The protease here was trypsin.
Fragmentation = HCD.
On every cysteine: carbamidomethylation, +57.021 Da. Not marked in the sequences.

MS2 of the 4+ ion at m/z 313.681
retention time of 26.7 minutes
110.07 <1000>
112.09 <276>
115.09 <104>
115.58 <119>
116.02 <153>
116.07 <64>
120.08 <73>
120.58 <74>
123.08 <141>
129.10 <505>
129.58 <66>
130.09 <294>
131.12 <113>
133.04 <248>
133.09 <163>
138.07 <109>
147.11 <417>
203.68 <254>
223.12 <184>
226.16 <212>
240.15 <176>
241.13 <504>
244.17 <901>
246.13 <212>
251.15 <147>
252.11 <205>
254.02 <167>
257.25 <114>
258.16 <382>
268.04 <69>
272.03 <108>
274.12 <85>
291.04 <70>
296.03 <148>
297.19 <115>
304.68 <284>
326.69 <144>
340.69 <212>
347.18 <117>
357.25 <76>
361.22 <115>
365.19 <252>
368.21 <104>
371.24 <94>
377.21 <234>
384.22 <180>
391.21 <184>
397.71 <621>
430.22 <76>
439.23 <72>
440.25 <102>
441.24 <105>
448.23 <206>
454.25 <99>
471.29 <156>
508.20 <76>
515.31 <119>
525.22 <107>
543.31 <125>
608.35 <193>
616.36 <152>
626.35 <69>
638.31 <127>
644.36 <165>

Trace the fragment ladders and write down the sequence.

The precursor at m/z 313.681 with charge 4+ has a neutral mass of 1250.695 Da.

y series, C-terminal end first, starting from the mass of water plus a proton (19.018):
y1 147.11: +128.09 = K
y2 244.17: +97.06 = P
y3 357.25: +113.08 = L/I
y4 471.29: +114.04 = N
y5 608.35: +137.06 = H
Mass difference, last y ion to MH+: 643.35 = a gap, not read here

Start at 1.007 (a proton) and follow the b series from the N-terminus:
b2 258.16: +257.15 = a mass that would fit E + K, or R + T
b3 371.24: +113.08 = L/I
b5 644.36: +273.12 = a mass that would fit C(+57.02) + L/I, or S + W

The steps fix {257.15}L{273.12}HNLPK, where a mass stands for residues that they leave open. L is written for L/I.

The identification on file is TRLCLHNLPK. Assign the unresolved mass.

The gap of 257.15 is TR, calculated 257.149.
The gap of 273.12 is C(+57.02)L, calculated 273.115.
The peptide's calculated mass is 1250.692 Da.

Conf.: 0.99
Assigned peaks:
147.11: y(1)+
244.17: y(2)+
357.25: y(3)+
471.29: y(4)+
608.35: y(5)+
304.68: y(5)++
361.22: y(6)++
441.24: y(7)++
384.22: y(9)+++
258.16: b(2)+
129.58: b(2)++
371.24: b(3)+
644.36: b(5)+
391.21: b(6)++
448.23: b(7)++
129.10: y(1)-H2O+
130.09: y(1)-NH3+
226.16: y(2)-H2O+
240.15: b(2)-H2O+
241.13: b(2)-NH3+
120.58: b(2)-H2O++
626.35: b(5)-H2O+
439.23: b(7)-H2O++
616.36: a(5)+
246.13: int LC-CO
251.15: int LH
252.11: int HN
274.12: int LC
365.19: int LHN
430.22: int RLC
525.22: int CLHN
543.31: int RLCL
110.07: imm H
112.09: imm R-NH3
133.04: imm C(cam)